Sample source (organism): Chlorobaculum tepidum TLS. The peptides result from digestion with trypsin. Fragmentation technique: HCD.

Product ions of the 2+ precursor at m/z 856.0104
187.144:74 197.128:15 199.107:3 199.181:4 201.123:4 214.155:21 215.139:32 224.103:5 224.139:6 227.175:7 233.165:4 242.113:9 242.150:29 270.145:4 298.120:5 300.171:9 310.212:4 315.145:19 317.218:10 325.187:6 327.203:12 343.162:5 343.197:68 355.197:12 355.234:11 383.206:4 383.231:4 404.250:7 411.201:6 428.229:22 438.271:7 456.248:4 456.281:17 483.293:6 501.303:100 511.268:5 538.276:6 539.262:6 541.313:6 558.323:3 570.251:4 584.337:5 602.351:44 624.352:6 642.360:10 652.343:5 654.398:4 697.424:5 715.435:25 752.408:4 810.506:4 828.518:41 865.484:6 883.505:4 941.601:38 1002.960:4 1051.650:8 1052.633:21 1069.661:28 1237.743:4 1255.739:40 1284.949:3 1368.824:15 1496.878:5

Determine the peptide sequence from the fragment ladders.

The precursor at m/z 856.0104, charge 2+, has a neutral mass of 1710.006 Da.

y series (read from the C-terminus; start 19.018, water plus a proton):
y? 317.218: +298.200 = a gap (residues unknown)
y? 404.250: +87.032 = S
y? 501.303: +97.053 = P
y? 602.351: +101.048 = T
y? 715.435: +113.084 = L/I
y? 828.518: +113.083 = L/I
y? 941.601: +113.083 = L/I
y? 1069.661: +128.060 = Q
y? 1255.739: +186.078 = W
y? 1368.824: +113.085 = L/I
y? 1496.878: +128.054 = Q
From the final y ion to the whole peptide (MH+): 214.14 = a gap that may be L/I + T (this step gives no order)

b ladder as read from the N-terminus, with a proton (1.007) as the base:
b2 215.139: +214.132 = a gap that may be L/I + T (this step gives no order)
b3 343.197: +128.058 = Q
b4 456.281: +113.084 = L/I
b5 642.360: +186.079 = W
b7 883.505: +241.145 = a gap that may be L/I + Q (this step gives no order)

Reading, N- to C-terminus: [214.132 Da]QLWQLLLTPS[298.200 Da] (unresolved stretches are given as masses). L stands for leucine or isoleucine, which have the same mass.

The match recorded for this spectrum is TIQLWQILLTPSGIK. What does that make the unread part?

Gap 214.132 -> TI (214.132)
Gap 298.200 -> GIK (298.200)
Whole peptide: calculated 1710.008 Da, measured 1710.006.

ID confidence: 0.99
Peak annotations: a2 (187.144); b2-H2O (197.128); internal-TP (199.107); internal-IL-CO (199.181); internal-IQ-CO (214.155); b2 (215.139); internal-PSG-H2O (224.103); internal-IL (227.175); internal-PSG (242.113); internal-IQ (242.150); internal-LW (300.171); internal-WQ (315.145); y3 (317.218); b3-H2O (325.187); internal-TPSG (343.162); b3 (343.197); internal-PSGI (355.197); internal-IQL (355.234); y4 (404.250); internal-QLW (428.229); b4-H2O (438.271); b4 (456.281); y5-H2O (483.293); y5 (501.303); internal-IQLW (541.313); y6-H2O (584.337); y6 (602.351); b5-H2O (624.352); b5 (642.360); y7-H2O (697.424); y7 (715.435); b6-H2O (752.408); y8-H2O (810.506); y8 (828.518); b7-H2O (865.484); b7 (883.505); y9 (941.601); y10-H2O (1051.650); y10-NH3 (1052.633); y10 (1069.661); y11 (1255.739); y12 (1368.824); y13 (1496.878)